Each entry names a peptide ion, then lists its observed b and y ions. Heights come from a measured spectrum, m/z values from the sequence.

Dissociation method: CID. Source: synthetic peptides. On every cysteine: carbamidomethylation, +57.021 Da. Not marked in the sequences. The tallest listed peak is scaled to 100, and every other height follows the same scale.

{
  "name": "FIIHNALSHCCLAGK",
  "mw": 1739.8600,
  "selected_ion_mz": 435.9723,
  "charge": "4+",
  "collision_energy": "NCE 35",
  "peaks": [[138.0893, 1, "y3^2"], [147.1128, 1, "y1"], [194.6314, 1, "y4^2"], [204.1343, 1, "y2"], [256.1550, 1, "b4^2"], [261.1598, 6, "b2"], [275.1714, 1, "y3"], [282.4634, 1, "y7^3"], [313.1765, 1, "b5^2"], [345.1908, 1, "b9^3"], [348.6950, 1, "b6^2"], [349.1688, 1, "y9^3"], [354.6620, 2, "y6^2"], [374.2438, 1, "b3"], [388.2554, 1, "y4"], [398.5343, 1, "b10^3"], [405.2371, 1, "b7^2"], [410.8621, 1, "y11^3"], [423.1915, 1, "y7^2"], [456.5484, 7, "y12^3"], [466.7075, 4, "y8^2"], [489.5726, 1, "b12^3"], [494.2431, 100, "y13^3"], [511.3027, 1, "b4"], [517.2825, 1, "b9^2"], [523.2495, 5, "y9^2"], [531.9378, 21, "y14^3"], [532.2587, 21, "b14^3"], [548.2861, 1, "y5"], [558.7681, 2, "y10^2"], [597.2979, 1, "b10^2"], [615.7896, 8, "y11^2"], [625.3456, 1, "b5"], [677.3132, 1, "b11^2"], [684.3190, 2, "y12^2"], [696.3828, 1, "b6"], [708.3168, 1, "y6"], [733.8552, 1, "b12^2"], [769.3738, 1, "b13^2"], [809.4669, 1, "b7"], [845.3757, 1, "y7"], [896.4988, 1, "b8"], [932.4077, 1, "y8"]]
}

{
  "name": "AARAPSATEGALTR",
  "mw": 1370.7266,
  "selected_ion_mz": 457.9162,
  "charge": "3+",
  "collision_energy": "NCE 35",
  "peaks": [[143.0815, 1, "b2"], [175.1190, 4, "y1"], [195.1290, 1, "y3^2"], [230.6475, 1, "y4^2"], [234.1399, 1, "b5^2"], [259.1583, 2, "y5^2"], [276.1666, 20, "y2"], [277.6559, 3, "b6^2"], [299.1826, 2, "b3"], [313.1745, 6, "b7^2"], [323.6796, 6, "y6^2"], [363.6983, 32, "b8^2"], [370.2197, 1, "b4"], [374.2034, 17, "y7^2"], [389.2507, 30, "y3"], [409.7220, 2, "y8^2"], [428.2196, 100, "b9^2"], [460.2878, 2, "y4"], [467.2725, 1, "b5"], [492.2489, 25, "b11^2"], [501.7644, 1, "y10^2"], [517.3093, 93, "y5"], [537.2829, 1, "y11^2"], [548.7909, 21, "b12^2"], [554.3045, 5, "b6"], [599.3148, 9, "b13^2"], [615.3335, 1, "y12^2"], [625.3416, 16, "b7"], [646.3519, 19, "y6"], [726.3893, 9, "b8"], [747.3995, 3, "y7"], [818.4366, 1, "y8"], [855.4319, 1, "b9"], [905.4687, 1, "y9"], [912.4534, 1, "b10"], [983.4905, 1, "b11"], [1096.5746, 1, "b12"]]
}

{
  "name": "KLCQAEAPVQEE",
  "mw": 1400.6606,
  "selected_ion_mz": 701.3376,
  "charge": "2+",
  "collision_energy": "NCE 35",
  "peaks": [[242.1863, 1, "b2"], [277.1030, 5, "y2"], [365.6812, 1, "b6^2"], [401.1998, 1, "b7^2"], [402.2169, 2, "b3"], [405.1616, 10, "y3"], [449.7262, 1, "b8^2"], [499.2604, 1, "b9^2"], [504.2300, 1, "y4"], [530.2755, 3, "b4"], [563.2897, 5, "b10^2"], [601.2828, 87, "y5"], [601.3126, 87, "b5"], [627.8110, 64, "b11^2"], [672.3199, 34, "y6"], [730.3552, 36, "b6"], [801.3625, 100, "y7"], [801.3923, 100, "b7"], [872.3996, 4, "y8"], [898.4451, 2, "b8"], [997.5135, 37, "b9"], [1000.4582, 2, "y9"], [1125.5721, 32, "b10"], [1160.4888, 2, "y10"], [1254.6147, 1, "b11"], [1273.5729, 1, "y11"]]
}

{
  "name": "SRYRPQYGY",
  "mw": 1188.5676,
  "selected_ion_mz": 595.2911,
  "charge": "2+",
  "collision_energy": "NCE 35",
  "peaks": [[182.0812, 11, "y1"], [239.1026, 38, "y2"], [244.1404, 21, "b2"], [330.6824, 9, "b5^2"], [394.7117, 17, "b6^2"], [402.1660, 28, "y3"], [407.2037, 8, "b3"], [473.7245, 3, "y7^2"], [476.2434, 15, "b7^2"], [504.7541, 65, "b8^2"], [530.2245, 4, "y4"], [551.7751, 16, "y8^2"], [563.3049, 88, "b4"], [627.2773, 93, "y5"], [660.3576, 5, "b5"], [783.3784, 29, "y6"], [788.4162, 2, "b6"], [946.4418, 100, "y7"], [1008.5010, 1, "b8"]]
}

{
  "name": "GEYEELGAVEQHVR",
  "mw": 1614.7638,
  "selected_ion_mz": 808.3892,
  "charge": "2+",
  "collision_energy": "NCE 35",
  "peaks": [[274.1874, 2, "y2"], [350.1347, 3, "b3"], [411.2463, 10, "y3"], [448.2408, 1, "y8^2"], [479.1772, 3, "b4"], [504.7829, 2, "y9^2"], [539.3049, 20, "y4"], [569.3042, 3, "y10^2"], [608.2198, 6, "b5"], [633.8255, 5, "y11^2"], [668.3475, 47, "y5"], [671.7991, 1, "b12^2"], [715.3572, 22, "y12^2"], [721.3039, 13, "b6"], [721.3333, 13, "b13^2"], [767.4158, 38, "y6"], [778.3254, 6, "b7"], [779.8784, 1, "y13^2"], [838.4530, 24, "y7"], [849.3625, 11, "b8"], [895.4744, 100, "y8"], [948.4309, 12, "b9"], [1008.5585, 33, "y9"], [1077.4735, 6, "b10"], [1137.6011, 13, "y10"], [1205.5321, 3, "b11"], [1266.6437, 3, "y11"], [1342.5909, 7, "b12"], [1429.7070, 1, "y12"], [1441.6594, 11, "b13"]]
}

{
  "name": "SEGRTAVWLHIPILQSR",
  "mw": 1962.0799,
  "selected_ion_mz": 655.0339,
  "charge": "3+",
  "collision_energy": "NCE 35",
  "peaks": [[215.6059, 1, "b4^2"], [217.0819, 1, "b2"], [252.1505, 1, "y4^2"], [262.1510, 1, "y2"], [308.6925, 1, "y5^2"], [357.2189, 2, "y6^2"], [390.2096, 1, "y3"], [413.7609, 1, "y7^2"], [430.2045, 1, "b4"], [444.2221, 1, "b8^2"], [482.2903, 3, "y8^2"], [500.7642, 4, "b9^2"], [503.2936, 2, "y4"], [531.2521, 1, "b5"], [538.8324, 1, "y9^2"], [569.2936, 54, "b10^2"], [602.2892, 1, "b6"], [616.3777, 2, "y5"], [625.8356, 43, "b11^2"], [631.8720, 1, "y10^2"], [674.3621, 1, "b12^2"], [681.4062, 1, "y11^2"], [701.3577, 2, "b7"], [713.4304, 100, "y6"], [730.9041, 1, "b13^2"], [767.4487, 1, "y13^2"], [787.4461, 1, "b14^2"], [826.5145, 12, "y7"], [845.4992, 1, "y14^2"], [851.4754, 1, "b15^2"], [874.0099, 1, "y15^2"], [887.4370, 4, "b8"], [894.9914, 1, "b16^2"], [938.5312, 1, "y16^2"], [963.5734, 5, "y8"], [1000.5211, 14, "b9"], [1076.6575, 1, "y9"], [1137.5800, 1, "b10"], [1250.6641, 1, "b11"], [1262.7368, 1, "y10"]]
}

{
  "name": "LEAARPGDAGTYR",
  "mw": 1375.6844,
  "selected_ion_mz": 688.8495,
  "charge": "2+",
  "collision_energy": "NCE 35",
  "peaks": [[243.1339, 1, "b2"], [314.1711, 1, "b3"], [319.6847, 1, "b6^2"], [338.1823, 1, "y2"], [348.1954, 1, "b7^2"], [370.1721, 1, "y7^2"], [385.2082, 1, "b4"], [418.6985, 1, "y8^2"], [439.2299, 1, "y3"], [441.2274, 1, "b9^2"], [469.7382, 1, "b10^2"], [496.2514, 2, "y4"], [496.7491, 2, "y9^2"], [520.2620, 1, "b11^2"], [532.2676, 1, "y10^2"], [541.3093, 8, "b5"], [567.2885, 100, "y5"], [567.7861, 100, "y11^2"], [601.7936, 1, "b12^2"], [632.3074, 1, "y12^2"], [638.3621, 1, "b6"], [682.3155, 1, "y6"], [695.3835, 1, "b7"], [739.3369, 1, "y7"], [810.4105, 76, "b8"], [836.3897, 21, "y8"], [881.4476, 1, "b9"], [938.4690, 1, "b10"], [992.4908, 1, "y9"], [1039.5167, 2, "b11"], [1063.5280, 1, "y10"], [1134.5651, 1, "y11"], [1202.5801, 4, "b12"]]
}

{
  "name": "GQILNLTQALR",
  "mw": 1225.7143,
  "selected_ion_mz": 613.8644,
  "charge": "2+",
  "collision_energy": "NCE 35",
  "peaks": [[175.1190, 6, "y1"], [186.0873, 14, "b2"], [288.2030, 19, "y2"], [294.6768, 1, "y5^2"], [299.1714, 35, "b3"], [351.2189, 1, "y6^2"], [359.2401, 44, "y3"], [408.2403, 1, "y7^2"], [412.2554, 23, "b4"], [487.2987, 38, "y4"], [521.3244, 29, "y9^2"], [526.2984, 10, "b5"], [585.3537, 2, "y10^2"], [588.3464, 88, "y5"], [639.3824, 29, "b6"], [701.4304, 27, "y6"], [740.4301, 12, "b7"], [815.4734, 100, "y7"], [868.4887, 29, "b8"], [928.5574, 79, "y8"], [939.5258, 21, "b9"], [1041.6415, 31, "y9"], [1052.6099, 60, "b10"], [1169.7001, 1, "y10"]]
}

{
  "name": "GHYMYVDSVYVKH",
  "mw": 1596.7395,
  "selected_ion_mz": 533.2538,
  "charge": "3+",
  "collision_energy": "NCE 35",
  "peaks": [[156.0768, 5, "y1"], [192.1237, 1, "y3^2"], [195.0876, 13, "b2"], [273.6554, 11, "y4^2"], [284.1717, 4, "y2"], [323.1896, 4, "y5^2"], [326.6310, 1, "b5^2"], [358.1510, 8, "b3"], [366.7056, 17, "y6^2"], [376.1653, 4, "b6^2"], [383.2401, 8, "y3"], [424.2191, 11, "y7^2"], [433.6787, 2, "b7^2"], [473.7533, 3, "y8^2"], [477.1947, 7, "b8^2"], [489.1915, 5, "b4"], [526.7289, 1, "b9^2"], [546.3035, 43, "y4"], [555.2849, 10, "y9^2"], [608.2606, 3, "b10^2"], [620.8052, 25, "y10^2"], [645.3719, 7, "y5"], [652.2548, 15, "b5"], [657.7948, 1, "b11^2"], [702.3369, 100, "y11^2"], [732.4039, 10, "y6"], [751.3232, 10, "b6"], [770.8663, 1, "y12^2"], [847.4308, 14, "y7"], [866.3502, 14, "b7"], [946.4993, 2, "y8"], [953.3822, 11, "b8"], [1052.4506, 4, "b9"], [1109.5626, 2, "y9"], [1215.5139, 2, "b10"], [1240.6030, 1, "y10"], [1314.5823, 4, "b11"]]
}

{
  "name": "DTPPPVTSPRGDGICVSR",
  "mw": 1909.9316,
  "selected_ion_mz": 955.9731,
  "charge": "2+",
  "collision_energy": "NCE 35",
  "peaks": [[314.1347, 1, "b3"], [361.2194, 1, "y3"], [411.1874, 1, "b4"], [508.2402, 1, "b5"], [510.2562, 1, "y9^2"], [521.2501, 1, "y4"], [553.2855, 1, "b11^2"], [558.7826, 1, "y10^2"], [602.2986, 2, "y11^2"], [607.3086, 1, "b6"], [610.7990, 1, "b12^2"], [634.3341, 1, "y5"], [639.3097, 1, "b13^2"], [691.3556, 21, "y6"], [702.3566, 1, "y13^2"], [708.3563, 1, "b7"], [750.8830, 1, "y14^2"], [775.8670, 1, "b15^2"], [795.3883, 1, "b8"], [799.4094, 4, "y15^2"], [806.3825, 1, "y7"], [847.9358, 20, "y16^2"], [863.4040, 3, "y8"], [892.4411, 6, "b9"], [898.4596, 100, "y17^2"], [1019.5051, 1, "y9"], [1048.5422, 1, "b10"], [1105.5636, 5, "b11"], [1116.5579, 1, "y10"], [1203.5898, 1, "y11"], [1220.5906, 13, "b12"], [1277.6121, 1, "b13"], [1304.6376, 1, "y12"], [1390.6962, 1, "b14"], [1403.7059, 1, "y13"], [1500.7588, 1, "y14"], [1597.8115, 1, "y15"], [1649.7952, 1, "b16"], [1736.8273, 1, "b17"]]
}